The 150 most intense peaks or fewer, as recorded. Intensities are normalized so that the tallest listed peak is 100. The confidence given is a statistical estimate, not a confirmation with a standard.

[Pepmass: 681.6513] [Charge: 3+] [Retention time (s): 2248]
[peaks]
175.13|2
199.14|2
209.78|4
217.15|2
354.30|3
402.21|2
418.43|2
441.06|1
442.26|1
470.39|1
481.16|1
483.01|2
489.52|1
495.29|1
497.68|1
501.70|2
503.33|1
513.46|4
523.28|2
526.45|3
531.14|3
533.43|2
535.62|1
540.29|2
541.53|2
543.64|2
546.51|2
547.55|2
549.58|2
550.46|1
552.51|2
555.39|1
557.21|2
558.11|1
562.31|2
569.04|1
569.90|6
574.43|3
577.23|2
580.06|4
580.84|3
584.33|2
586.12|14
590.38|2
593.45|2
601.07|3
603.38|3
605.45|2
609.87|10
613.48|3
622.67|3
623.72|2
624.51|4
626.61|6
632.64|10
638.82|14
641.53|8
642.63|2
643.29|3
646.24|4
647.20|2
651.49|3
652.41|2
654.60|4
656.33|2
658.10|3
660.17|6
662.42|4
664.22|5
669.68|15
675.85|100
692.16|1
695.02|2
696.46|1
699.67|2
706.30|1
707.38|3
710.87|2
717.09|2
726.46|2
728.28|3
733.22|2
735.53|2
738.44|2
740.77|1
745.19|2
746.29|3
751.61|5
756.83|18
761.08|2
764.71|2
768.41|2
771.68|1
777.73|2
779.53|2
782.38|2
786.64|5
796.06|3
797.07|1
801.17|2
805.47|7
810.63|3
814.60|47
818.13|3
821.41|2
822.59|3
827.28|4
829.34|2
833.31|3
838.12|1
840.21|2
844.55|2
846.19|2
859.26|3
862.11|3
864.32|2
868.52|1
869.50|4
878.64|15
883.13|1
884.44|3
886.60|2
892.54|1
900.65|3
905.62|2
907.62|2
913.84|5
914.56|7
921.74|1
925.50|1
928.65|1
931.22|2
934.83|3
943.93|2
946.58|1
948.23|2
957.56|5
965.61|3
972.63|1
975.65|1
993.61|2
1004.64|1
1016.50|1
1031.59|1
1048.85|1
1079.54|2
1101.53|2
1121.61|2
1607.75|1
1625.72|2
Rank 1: ESAKDFNISSQESSDSRR
ID confidence: very strong
Molecular formula: C81H131N27O35 | Monoisotopic mass: 2041.9301 Da | Precursor mass error: +1.0 ppm | Species: Pogona vitticeps | Order not fixed by the main ion series: F6-I8, S10-E12, S13-R18
Peak identities: {"675.85": "prec-H2O(3+)", "814.60": "y14(2+)", "756.83": "y13(2+)", "878.64": "y15(2+)", "586.12": "y15(3+)", "638.82": "y17(3+)", "609.87": "y16(3+)", "632.64": "y17-H2O(3+)", "569.90": "y10(2+)", "957.56": "y17(2+)", "913.84": "y16(2+)", "707.38": "y6", "526.45": "y9(2+)", "531.14": "b5", "199.14": "b2-H2O"}

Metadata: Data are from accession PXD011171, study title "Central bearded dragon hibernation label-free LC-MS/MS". The origin of the sample is Pogona vitticeps. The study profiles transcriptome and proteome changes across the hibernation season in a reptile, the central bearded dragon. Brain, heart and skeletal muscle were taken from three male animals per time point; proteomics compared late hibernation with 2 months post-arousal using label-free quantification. Cleavage enzyme: trypsin. Recorded on Orbitrap Fusion Lumos. Fragment tolerance: 0.5 m/z.